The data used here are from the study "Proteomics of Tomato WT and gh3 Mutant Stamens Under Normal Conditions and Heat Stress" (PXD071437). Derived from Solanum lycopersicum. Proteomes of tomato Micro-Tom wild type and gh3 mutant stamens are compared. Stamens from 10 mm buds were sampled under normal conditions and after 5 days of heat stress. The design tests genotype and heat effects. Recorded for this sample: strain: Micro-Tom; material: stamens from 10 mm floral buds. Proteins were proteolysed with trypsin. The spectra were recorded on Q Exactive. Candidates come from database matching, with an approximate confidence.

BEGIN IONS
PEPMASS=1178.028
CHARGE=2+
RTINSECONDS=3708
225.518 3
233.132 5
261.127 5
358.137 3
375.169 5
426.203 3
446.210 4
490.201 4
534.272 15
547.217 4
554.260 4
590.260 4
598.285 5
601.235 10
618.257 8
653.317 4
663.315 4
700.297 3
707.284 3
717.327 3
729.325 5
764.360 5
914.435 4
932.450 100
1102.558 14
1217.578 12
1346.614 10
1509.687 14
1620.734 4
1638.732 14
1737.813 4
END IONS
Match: M[Oxidation]LNDGAVEYEDGIPATEAQMGK (0.99)
Mods: oxidation on M1
Elemental formula: C98H155N25O38S2
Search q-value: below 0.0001
Neutral mass: 2354.041 Da
Order not shown by the fragments: M1-L2, G12-I13, P14-A15, A18-K22
What each peak is:
m/z 534.272: y5
m/z 663.315: y6 +E
m/z 764.360: y7 +T
m/z 932.450: y9 +PA
m/z 1102.558: y11 +GI
m/z 1217.578: y12 +D
m/z 1346.614: y13 +E
m/z 1509.687: y14 +Y
m/z 1638.732: y15 +E
m/z 1737.813: y16 +V
m/z 261.127: b2 +M[Oxidation]L
m/z 375.169: b3 +N
m/z 490.201: b4 +D
m/z 547.217: b5 +G
m/z 618.257: b6 +A
m/z 717.327: b7 +V
m/z 446.210: y4-NH3
m/z 914.435: y9-H2O
m/z 1620.734: y15-H2O
m/z 554.260: b6-CH4SO
m/z 601.235: b6-NH3
m/z 700.297: b7-NH3
m/z 233.132: a2
m/z 590.260: a6
m/z 358.137: internal NDGA
m/z 598.285: internal PATEAQ